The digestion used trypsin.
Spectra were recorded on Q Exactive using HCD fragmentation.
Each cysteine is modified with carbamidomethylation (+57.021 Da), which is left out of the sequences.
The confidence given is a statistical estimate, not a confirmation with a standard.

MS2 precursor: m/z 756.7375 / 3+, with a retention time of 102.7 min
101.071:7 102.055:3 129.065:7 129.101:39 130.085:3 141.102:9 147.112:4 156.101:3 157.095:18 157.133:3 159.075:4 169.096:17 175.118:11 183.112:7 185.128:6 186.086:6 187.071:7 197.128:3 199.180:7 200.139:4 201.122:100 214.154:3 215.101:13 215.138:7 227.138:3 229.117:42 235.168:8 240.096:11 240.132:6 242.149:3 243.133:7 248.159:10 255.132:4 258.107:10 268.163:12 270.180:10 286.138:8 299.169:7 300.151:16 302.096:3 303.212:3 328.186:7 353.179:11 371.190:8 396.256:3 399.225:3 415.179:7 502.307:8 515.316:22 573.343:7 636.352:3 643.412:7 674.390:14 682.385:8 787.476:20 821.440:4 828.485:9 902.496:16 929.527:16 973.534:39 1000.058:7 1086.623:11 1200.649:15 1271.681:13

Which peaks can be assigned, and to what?
175.118 y1 +R, 303.212 y2 +K, 502.307 y4 +AQ, 573.343 y5 +A, 674.390 y6 +T, 787.476 y7 +L, 902.496 y8 +D, 973.534 y9 +A, 1086.623 y10 +I, 1200.649 y11 +N, 1271.681 y12 +A, 636.352 y12++, 821.440 y15++ +EQL, 229.117 b2 +DL, 328.186 b3 +V, 201.122 a2, 157.133 internal AL-CO, 159.075 internal DA-CO, 185.128 internal AL, 186.086 internal AN, 187.071 internal DA, 197.128 internal LT-H2O, 214.154 internal QL-CO, 215.101 internal VD, 215.138 internal LT, 240.096 internal EQ-H2O, 242.149 internal QL, 243.133 internal LE, 258.107 internal EQ, 286.138 internal VDA, 299.169 internal LAN, 300.151 internal DAL, 353.179 internal LEQ-H2O, 371.190 internal LEQ, 101.071 immonium Q, 102.055 immonium E

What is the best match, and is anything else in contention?
DLVDALEQLANIADLTAAQKR [99%]

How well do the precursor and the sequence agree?
Using the theoretical m/z of 756.7447, one obtains an error of -9.5 ppm.

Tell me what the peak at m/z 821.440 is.
m/z 821.440 is y15++: the last 15 residues (EQLANIADLTAAQKR), charge 2+.

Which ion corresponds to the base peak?
m/z 201.122 is identified as a2, representing the first 2 residues (DL), charge 1+, minus CO.